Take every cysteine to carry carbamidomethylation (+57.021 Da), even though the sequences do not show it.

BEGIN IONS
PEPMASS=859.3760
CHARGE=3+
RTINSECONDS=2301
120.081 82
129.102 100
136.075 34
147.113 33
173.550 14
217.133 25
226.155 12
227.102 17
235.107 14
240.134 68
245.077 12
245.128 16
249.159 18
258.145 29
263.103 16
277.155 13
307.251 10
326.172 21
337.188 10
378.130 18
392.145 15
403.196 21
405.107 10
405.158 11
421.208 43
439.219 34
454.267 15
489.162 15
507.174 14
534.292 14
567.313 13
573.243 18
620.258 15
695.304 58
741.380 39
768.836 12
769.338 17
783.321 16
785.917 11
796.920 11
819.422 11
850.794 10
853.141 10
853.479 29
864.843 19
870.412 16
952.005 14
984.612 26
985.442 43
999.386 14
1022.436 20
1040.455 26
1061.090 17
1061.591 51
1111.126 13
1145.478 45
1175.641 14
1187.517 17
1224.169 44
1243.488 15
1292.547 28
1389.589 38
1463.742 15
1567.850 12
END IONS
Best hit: EKYIEDFDFPFCDESSKYEK (prob. 0.99)
Molecular formula: C117H162N24O40S
Calculated mass: 2575.1101 Da
Precursor mass error: -1.5 ppm
Share of listed intensity explained: 68%
Neutral mass: 2575.106 Da
Residues the ladder does not order: E1-K2, E5-D8, Y18-E19
Peak assignments: 129.10 is y1-H2O | 120.08 is immonium F | 240.13 is b2-H2O | 695.30 is y11++ | 1145.48 is y9 | 985.44 is y8 | 421.21 is b3 | 741.38 is y6 | 1389.59 is y11 | 439.22 is y3 | 136.08 is immonium Y | 147.11 is y1 | 258.15 is b2 | 1292.55 is y10 | 1040.46 is b8 | 217.13 is int FP-CO | 403.20 is b3-H2O | 1022.44 is b8-H2O | 249.16 is int YI-CO | 378.13 is int DFD | 573.24 is y9++ | 1187.52 is b9 | 769.34 is y12++ isotope | 263.10 is int DF | 870.41 is y7 | 245.13 is int FP | 392.15 is int EDF | 507.17 is int EDFD | 534.29 is b4 | 235.11 is int DF-CO | 567.31 is y4 | 277.16 is int YI | 768.84 is y12++ | 245.08 is int ED | 405.16 is int PFC | 405.11 is int CDE

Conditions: Proteins were cut into peptides with trypsin. Instrument used: Orbitrap Fusion.